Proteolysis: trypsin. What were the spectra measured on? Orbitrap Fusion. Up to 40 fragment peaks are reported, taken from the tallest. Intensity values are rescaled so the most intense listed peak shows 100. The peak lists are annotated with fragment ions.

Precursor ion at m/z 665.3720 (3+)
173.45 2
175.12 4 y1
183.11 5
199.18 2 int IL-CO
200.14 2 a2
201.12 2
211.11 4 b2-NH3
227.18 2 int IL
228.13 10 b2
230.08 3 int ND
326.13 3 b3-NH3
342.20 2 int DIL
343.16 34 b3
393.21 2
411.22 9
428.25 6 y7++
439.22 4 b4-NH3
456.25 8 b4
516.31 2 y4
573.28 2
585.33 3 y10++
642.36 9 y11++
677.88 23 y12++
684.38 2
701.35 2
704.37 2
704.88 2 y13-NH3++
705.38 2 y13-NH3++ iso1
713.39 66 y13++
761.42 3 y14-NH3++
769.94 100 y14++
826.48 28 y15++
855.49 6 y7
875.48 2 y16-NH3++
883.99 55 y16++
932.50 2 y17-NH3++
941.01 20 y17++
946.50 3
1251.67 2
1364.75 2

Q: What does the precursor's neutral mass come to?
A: M = (m/z − 1.00728) × 3 = 1993.094 Da.

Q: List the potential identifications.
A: LNDILAANTGRPIEVIER
Certainty: very high

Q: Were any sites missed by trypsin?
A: No.

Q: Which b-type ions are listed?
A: b2, b3 and b4.